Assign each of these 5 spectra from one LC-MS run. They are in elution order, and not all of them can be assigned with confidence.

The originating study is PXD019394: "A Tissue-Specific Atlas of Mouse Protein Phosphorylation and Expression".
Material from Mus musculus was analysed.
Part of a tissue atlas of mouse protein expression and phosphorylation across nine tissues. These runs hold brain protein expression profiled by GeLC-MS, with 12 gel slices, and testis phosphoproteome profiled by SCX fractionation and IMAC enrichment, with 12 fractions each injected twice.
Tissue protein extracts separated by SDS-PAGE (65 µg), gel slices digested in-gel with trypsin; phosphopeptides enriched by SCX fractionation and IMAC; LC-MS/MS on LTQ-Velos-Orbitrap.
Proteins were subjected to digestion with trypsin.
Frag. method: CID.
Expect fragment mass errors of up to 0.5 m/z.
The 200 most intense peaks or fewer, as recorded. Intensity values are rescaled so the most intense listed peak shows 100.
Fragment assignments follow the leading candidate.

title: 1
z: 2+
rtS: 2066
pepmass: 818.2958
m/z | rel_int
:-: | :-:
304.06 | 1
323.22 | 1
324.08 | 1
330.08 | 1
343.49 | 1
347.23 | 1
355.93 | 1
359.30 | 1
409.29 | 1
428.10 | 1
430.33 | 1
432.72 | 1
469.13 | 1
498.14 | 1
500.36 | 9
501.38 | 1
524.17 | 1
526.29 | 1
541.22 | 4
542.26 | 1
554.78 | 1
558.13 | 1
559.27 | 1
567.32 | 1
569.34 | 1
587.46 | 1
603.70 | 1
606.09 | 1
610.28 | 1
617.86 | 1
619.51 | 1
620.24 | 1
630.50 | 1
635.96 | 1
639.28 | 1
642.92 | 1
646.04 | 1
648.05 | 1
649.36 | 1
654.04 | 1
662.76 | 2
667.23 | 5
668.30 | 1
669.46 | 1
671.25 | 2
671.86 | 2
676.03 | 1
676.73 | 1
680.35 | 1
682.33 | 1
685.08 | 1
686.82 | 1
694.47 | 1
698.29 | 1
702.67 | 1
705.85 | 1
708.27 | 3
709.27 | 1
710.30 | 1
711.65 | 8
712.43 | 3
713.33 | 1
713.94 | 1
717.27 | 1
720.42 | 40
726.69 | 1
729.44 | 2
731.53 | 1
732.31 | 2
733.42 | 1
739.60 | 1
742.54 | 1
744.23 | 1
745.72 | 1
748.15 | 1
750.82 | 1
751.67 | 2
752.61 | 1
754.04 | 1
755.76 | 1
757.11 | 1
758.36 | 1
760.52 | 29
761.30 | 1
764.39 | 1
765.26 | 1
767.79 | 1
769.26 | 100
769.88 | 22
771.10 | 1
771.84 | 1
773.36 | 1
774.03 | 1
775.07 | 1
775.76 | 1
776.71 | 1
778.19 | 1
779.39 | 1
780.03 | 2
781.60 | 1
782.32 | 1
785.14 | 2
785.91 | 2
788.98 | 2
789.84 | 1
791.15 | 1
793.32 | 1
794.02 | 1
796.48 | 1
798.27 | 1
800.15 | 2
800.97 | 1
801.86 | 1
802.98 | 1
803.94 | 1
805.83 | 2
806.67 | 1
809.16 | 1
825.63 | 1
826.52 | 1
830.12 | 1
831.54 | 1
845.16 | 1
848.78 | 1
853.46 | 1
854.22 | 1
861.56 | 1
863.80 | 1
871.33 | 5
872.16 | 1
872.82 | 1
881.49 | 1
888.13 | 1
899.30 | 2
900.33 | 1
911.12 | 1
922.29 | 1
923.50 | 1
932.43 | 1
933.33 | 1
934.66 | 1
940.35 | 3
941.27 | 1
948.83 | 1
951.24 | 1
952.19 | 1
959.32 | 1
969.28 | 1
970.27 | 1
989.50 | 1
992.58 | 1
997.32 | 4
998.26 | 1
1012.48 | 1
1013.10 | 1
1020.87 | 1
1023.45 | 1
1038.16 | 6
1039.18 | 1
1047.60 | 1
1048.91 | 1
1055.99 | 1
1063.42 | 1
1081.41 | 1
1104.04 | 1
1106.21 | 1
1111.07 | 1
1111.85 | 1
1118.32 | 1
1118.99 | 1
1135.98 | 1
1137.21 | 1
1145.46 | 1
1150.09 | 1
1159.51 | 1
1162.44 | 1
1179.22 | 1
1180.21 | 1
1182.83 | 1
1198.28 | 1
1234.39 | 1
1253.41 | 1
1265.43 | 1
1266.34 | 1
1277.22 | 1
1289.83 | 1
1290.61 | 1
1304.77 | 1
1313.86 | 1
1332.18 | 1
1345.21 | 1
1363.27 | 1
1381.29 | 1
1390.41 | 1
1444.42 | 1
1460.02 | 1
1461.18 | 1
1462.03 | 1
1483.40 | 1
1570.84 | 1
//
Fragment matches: 500.36 y4, 667.23 y5 +S[+79.9663], 997.32 y7 +S[+79.9663]Y, 760.52 y11^2, 711.65 y11-H3PO4^2, 751.67 y11-H2O^2, 541.22 b5-H3PO4, 708.27 b6-H3PO4, 871.33 b7-H3PO4, 1038.16 b8-H3PO4, 769.26 parent-H3PO4^2, 501.38 y4 iso1, 542.26 b5-H3PO4 iso1, 668.30 y5 iso1, 709.27 b6-H3PO4 iso1, 872.16 b7-H3PO4 iso1, 998.26 y7 iso1, 1039.18 b8-H3PO4 iso1
Plausible peptides: {"DSRS[+79.9663]LS[+79.9663]YS[+79.9663]PVER": "high", "DS[+79.9663]RSLS[+79.9663]YS[+79.9663]PVER": "very low"}
Positional isomers that this scan does not fully resolve.
Mass error: -0.6 ppm | Bond coverage: 4 of 11 | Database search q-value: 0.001 | Source protein: Serine/arginine repetitive matrix protein 2 (Srrm2, Q8BTI8) | Neutral mass: 1634.577 Da

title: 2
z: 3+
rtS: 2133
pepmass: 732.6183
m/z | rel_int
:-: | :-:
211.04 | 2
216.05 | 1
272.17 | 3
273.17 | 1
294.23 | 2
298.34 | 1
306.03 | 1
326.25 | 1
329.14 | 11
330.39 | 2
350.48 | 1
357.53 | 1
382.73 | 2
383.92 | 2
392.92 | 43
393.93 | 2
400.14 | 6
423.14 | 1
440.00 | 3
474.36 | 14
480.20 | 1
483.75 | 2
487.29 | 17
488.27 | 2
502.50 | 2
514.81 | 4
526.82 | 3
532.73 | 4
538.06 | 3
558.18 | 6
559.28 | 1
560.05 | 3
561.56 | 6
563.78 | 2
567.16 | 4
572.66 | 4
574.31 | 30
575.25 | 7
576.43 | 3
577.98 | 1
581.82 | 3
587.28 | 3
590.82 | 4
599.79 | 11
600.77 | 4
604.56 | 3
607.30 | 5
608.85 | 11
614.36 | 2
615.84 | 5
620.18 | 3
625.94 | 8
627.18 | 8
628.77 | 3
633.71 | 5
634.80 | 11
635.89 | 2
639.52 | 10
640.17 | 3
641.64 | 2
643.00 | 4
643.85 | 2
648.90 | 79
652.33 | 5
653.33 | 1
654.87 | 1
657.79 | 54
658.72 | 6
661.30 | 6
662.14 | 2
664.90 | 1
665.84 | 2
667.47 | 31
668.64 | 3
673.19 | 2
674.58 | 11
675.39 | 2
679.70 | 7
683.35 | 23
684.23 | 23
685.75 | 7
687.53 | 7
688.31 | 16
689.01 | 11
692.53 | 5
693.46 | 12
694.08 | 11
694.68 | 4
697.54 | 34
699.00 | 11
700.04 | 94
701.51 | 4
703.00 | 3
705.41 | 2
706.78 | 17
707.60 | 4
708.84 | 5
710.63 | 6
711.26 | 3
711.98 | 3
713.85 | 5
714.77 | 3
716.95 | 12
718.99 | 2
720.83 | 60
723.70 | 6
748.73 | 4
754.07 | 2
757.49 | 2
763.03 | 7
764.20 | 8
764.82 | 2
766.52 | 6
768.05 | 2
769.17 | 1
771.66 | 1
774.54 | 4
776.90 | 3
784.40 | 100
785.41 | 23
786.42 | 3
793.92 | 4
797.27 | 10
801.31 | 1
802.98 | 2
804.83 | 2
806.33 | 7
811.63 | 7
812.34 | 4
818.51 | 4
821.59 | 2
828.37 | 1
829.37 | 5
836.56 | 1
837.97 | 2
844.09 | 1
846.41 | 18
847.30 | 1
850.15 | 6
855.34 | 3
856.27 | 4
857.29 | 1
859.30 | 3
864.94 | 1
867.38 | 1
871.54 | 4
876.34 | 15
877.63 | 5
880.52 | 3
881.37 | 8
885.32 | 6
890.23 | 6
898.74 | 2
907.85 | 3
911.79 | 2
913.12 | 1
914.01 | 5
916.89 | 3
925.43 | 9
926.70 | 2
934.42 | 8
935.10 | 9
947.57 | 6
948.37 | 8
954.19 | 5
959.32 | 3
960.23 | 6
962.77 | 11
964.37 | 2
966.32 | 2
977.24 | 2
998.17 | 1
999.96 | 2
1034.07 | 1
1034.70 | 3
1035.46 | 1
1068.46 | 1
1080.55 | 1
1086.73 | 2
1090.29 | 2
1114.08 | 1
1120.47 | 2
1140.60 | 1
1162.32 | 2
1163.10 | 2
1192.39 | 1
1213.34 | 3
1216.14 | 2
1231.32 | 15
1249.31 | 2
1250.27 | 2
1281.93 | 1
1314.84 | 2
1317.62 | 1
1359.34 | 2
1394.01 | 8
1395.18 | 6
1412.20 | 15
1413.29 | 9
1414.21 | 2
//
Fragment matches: 272.17 y2 +PR, 329.14 y3 +G, 400.14 y4 +A, 487.29 y5 +S, 574.31 y6 +S, 784.40 y8 +PI, 392.92 y8^2, 947.57 y9 +Y, 474.36 y9^2, 688.31 y13^2, 716.95 y14^2 +G, 764.20 b6, 1249.31 b11, 1412.20 b12 +Y, 934.42 b17^2, 639.52 y13-H3PO4^2, 567.16 b5-H3PO4, 532.73 b10-H3PO4^2, 1231.32 b11-H2O, 657.79 b12-H3PO4^2, 806.33 b15-H3PO4^2, 846.41 b15-H2O^2, 885.32 b17-H3PO4^2, 925.43 b17-H2O^2, 914.01 b18-H3PO4^2, 962.77 b18^2 or b19-H3PO4^2, 700.04 parent-H3PO4^3, 488.27 y5 iso1, 575.25 y6 iso1, 785.41 y8 iso1, 1250.27 b11 iso1, 1413.29 b12 iso1
Plausible peptides: {"S[+79.9663]RS[+79.9663]SSVGS[+79.9663]SSSYPISSAGPR": "very low", "SRS[+79.9663]SS[+79.9663]VGS[+79.9663]SSSYPISSAGPR": "very low", "S[+79.9663]RSS[+79.9663]SVGS[+79.9663]SSSYPISSAGPR": "very low", "SRSS[+79.9663]S[+79.9663]VGS[+79.9663]SSSYPISSAGPR": "very low"}
Positional isomers that this scan does not fully resolve.
Neutral mass: 2194.833 Da

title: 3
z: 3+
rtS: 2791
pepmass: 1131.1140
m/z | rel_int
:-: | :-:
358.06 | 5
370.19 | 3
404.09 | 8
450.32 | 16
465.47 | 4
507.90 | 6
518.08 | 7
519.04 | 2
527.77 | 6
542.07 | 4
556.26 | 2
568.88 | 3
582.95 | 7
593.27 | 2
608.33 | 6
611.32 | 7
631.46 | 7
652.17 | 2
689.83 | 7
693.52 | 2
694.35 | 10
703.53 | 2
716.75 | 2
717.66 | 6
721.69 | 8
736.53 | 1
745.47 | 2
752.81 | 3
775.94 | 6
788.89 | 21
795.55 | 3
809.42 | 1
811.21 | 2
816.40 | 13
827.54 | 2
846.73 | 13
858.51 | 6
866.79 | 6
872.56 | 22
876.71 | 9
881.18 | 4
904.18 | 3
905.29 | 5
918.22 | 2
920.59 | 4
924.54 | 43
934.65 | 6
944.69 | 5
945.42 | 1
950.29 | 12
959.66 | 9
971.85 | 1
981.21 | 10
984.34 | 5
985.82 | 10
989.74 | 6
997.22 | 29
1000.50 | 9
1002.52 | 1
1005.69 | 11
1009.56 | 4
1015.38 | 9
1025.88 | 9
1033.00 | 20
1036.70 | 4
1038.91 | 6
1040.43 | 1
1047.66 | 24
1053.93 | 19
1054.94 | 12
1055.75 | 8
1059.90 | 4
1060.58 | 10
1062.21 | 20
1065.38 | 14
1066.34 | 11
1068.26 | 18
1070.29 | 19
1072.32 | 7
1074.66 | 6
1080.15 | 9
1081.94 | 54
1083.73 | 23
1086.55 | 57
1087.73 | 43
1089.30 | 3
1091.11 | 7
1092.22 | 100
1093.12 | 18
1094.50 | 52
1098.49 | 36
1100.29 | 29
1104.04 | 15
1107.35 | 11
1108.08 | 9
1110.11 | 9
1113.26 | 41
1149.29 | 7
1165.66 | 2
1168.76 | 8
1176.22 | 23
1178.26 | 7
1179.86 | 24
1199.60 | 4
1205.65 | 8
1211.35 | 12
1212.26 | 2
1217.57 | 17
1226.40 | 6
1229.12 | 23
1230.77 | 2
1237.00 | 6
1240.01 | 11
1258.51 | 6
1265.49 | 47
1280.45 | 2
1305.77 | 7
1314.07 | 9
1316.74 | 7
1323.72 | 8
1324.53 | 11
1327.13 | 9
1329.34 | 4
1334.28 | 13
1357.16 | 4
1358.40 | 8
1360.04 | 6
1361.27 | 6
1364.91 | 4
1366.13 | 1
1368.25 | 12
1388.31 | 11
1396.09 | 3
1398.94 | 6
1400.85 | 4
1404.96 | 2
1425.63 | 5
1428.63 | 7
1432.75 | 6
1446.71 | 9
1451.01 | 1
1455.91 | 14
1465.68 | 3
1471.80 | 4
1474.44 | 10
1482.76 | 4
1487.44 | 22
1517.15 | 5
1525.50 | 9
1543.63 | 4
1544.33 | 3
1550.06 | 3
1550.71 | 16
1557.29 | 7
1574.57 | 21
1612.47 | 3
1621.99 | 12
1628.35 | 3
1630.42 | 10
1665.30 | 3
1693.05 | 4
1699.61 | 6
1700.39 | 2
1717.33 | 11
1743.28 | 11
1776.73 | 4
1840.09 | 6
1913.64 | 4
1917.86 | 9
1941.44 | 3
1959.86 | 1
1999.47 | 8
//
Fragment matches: 631.46 y5, 924.54 y8 +PPV, 788.89 y14^2, 872.56 y15^2 +S[+79.9663], 1917.86 y17 +SS, 959.66 y17^2, 1033.00 y18^2 +F, 1258.51 y23^2, 1425.63 y26^2 +SSC[+57.0215], 542.07 b4, 1107.35 b10, 1474.44 b13 +GYF, 1047.66 b18^2, 1104.04 b19^2 +L, 1089.30 b10-H2O, 1543.63 b14-H2O, 775.94 b15-H3PO4^2, 1525.50 b28-H3PO4^2 or y28-H2O^2, 1574.57 b28^2 or b29-H3PO4^2
Plausible peptides: {"RS[+79.9663]SMSSC[+57.0215]GSSGYFSSS[+79.9663]PT[+79.9663]LSSSPPVLC[+57.0215]NPK": "low", "RSS[+79.9663]MSSC[+57.0215]GSSGYFSSS[+79.9663]PTLSSS[+79.9663]PPVLC[+57.0215]NPK": "very low"}
Positional isomers that this scan does not fully resolve.
Neutral mass: 3390.320 Da

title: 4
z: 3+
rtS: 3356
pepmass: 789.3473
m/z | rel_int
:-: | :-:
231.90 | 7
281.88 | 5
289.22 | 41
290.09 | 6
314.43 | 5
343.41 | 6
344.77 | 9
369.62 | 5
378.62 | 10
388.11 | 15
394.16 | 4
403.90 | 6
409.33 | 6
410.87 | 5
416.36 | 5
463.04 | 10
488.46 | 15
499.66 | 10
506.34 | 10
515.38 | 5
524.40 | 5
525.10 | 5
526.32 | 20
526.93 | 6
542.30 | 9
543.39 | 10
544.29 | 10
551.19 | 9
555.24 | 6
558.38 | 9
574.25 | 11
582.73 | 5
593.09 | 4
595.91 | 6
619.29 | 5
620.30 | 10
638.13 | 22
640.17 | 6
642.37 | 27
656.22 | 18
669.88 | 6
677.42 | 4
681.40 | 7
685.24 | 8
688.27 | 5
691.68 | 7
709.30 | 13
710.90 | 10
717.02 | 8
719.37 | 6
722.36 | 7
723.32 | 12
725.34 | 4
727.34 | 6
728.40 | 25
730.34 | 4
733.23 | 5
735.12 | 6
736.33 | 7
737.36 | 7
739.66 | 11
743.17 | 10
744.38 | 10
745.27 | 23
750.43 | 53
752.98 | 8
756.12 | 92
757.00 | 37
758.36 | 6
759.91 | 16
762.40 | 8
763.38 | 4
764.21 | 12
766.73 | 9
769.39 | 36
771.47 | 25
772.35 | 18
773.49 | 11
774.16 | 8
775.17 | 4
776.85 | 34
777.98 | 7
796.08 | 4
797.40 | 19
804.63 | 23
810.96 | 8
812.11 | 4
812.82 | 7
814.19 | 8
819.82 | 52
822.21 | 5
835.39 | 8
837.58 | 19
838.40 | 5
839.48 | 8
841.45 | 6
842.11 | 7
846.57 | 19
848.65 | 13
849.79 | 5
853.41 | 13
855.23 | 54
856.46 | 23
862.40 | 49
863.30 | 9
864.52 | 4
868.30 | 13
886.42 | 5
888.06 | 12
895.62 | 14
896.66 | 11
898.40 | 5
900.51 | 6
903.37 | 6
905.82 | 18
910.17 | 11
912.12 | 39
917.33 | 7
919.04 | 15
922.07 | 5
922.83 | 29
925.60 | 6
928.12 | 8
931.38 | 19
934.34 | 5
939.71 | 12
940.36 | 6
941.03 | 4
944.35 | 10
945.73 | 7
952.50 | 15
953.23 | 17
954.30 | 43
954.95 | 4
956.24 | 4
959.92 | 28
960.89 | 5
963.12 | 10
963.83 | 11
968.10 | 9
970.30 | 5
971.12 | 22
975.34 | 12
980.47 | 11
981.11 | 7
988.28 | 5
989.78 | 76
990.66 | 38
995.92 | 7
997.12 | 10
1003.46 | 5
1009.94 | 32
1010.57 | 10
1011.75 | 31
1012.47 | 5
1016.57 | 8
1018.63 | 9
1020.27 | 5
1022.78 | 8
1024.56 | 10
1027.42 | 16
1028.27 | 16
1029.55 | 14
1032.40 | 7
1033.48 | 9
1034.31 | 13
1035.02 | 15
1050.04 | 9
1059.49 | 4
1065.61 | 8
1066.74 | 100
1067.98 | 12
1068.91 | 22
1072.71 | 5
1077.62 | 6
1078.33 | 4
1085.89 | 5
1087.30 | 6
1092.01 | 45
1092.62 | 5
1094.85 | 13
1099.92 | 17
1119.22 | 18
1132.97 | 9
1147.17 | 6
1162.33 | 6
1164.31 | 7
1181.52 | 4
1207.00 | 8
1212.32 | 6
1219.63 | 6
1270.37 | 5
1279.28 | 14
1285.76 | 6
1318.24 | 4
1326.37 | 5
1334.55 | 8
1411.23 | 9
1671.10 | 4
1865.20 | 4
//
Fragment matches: 289.22 y3 +GGR, 388.11 y4 +V, 642.37 y6 +S[+79.9663]S, 743.17 y7 +T, 819.82 y14^2, 855.23 y15^2 +A, 912.12 y16^2 +L, 1011.75 y18^2 +SL, 543.39 b5, 656.22 b6 +L, 727.34 b7 +A, 862.40 b15^2, 989.78 b17^2 +S[+79.9663]S, 725.34 y7-H2O, 758.36 y8-H3PO4, 925.60 y9-H3PO4, 963.12 y18-H3PO4^2, 526.32 b5-NH3, 980.47 b17-H2O^2, 1018.63 b19-H3PO4^2, 839.48 b8-NH3 or y8-NH3
Plausible peptides: {"ENVSLLAEDLEES[+79.9663]LTS[+79.9663]SVGGR picked at isotope +1": "low", "ENVSLLAEDLEES[+79.9663]LTSS[+79.9663]VGGR picked at isotope +1": "low"}
Positional isomers that this scan does not fully resolve.
Source protein: Nuclear pore complex protein Nup133 (Nup133, Q8R0G9) | Neutral mass: 2365.020 Da (M+1 peak)

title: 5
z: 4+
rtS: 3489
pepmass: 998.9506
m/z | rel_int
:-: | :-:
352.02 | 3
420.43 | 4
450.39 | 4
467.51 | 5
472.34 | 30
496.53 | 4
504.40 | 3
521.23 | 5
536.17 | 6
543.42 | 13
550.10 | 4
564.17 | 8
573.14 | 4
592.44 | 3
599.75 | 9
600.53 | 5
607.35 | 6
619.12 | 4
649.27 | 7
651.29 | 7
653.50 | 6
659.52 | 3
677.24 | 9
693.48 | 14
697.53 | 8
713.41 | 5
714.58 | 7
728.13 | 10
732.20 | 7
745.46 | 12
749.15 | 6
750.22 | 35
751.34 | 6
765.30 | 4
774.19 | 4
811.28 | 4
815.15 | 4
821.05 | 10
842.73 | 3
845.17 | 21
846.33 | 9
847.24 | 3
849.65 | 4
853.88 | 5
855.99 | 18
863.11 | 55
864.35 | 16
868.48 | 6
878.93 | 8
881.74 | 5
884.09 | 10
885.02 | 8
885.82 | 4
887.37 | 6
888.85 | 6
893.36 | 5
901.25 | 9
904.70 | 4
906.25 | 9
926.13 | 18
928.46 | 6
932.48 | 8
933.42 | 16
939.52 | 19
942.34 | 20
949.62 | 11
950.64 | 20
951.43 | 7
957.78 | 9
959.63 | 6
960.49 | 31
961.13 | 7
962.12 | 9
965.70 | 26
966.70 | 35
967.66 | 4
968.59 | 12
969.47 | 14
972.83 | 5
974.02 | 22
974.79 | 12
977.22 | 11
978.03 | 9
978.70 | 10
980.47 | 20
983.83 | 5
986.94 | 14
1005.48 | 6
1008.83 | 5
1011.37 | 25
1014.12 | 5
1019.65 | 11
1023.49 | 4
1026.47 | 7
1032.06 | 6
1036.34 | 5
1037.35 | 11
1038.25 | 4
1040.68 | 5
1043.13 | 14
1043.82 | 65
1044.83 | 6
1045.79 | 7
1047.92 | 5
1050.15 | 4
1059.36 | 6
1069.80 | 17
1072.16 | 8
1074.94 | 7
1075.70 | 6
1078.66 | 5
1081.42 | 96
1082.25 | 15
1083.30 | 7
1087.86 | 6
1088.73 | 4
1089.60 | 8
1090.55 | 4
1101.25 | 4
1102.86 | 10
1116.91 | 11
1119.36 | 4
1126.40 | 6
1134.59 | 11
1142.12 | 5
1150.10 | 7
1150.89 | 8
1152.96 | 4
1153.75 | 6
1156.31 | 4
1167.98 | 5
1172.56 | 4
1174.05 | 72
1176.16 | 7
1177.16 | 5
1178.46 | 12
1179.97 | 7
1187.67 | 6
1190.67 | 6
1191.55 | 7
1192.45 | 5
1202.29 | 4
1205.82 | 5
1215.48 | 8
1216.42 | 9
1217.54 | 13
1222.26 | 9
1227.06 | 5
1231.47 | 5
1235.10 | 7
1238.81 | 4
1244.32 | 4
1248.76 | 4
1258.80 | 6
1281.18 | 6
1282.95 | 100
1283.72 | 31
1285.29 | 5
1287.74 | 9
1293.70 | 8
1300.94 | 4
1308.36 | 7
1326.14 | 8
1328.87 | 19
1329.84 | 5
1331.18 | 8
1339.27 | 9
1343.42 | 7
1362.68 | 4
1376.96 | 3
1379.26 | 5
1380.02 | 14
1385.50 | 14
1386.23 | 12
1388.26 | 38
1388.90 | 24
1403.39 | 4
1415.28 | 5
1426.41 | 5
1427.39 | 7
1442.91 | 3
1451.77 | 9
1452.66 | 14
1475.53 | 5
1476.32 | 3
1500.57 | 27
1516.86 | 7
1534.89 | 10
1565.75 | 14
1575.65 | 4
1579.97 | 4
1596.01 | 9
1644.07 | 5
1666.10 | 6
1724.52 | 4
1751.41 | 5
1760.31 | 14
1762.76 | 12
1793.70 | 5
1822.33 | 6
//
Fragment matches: 472.34 y4, 543.42 y5 +A, 745.46 y7 +SD, 1385.50 y12, 693.48 y12^2, 977.22 y17^2, 1069.80 y19^2 +DA, 1134.59 y20^2 +E, 1282.95 y23^2 +PSL, 1388.26 y25^2 +PL, 750.22 b6, 960.49 b8 +LP, 1216.42 b10 +QQ, 1760.31 b31^2, 942.34 b8-H2O, 1339.27 y25-H3PO4^2 or y24^2, 974.02 parent-H3PO4^4, 751.34 b6 iso1
Plausible peptides: {"VLTC[+57.0215]YLLPQQPLPSLEDAGQQSS[+79.9663]PSES[+79.9663]C[+57.0215]SDAPLSR picked at isotope +2": "very low", "VLTC[+57.0215]YLLPQQPLPSLEDAGQQSS[+79.9663]PS[+79.9663]ESC[+57.0215]SDAPLSR picked at isotope +2": "very low", "VLTC[+57.0215]YLLPQQPLPSLEDAGQQSS[+79.9663]PSESC[+57.0215]S[+79.9663]DAPLSR picked at isotope +2": "very low", "VLTC[+57.0215]YLLPQQPLPSLEDAGQQS[+79.9663]SPSES[+79.9663]C[+57.0215]SDAPLSR picked at isotope +2": "very low"}
Positional isomers that this scan does not fully resolve.
Neutral mass: 3991.773 Da (M+2 peak)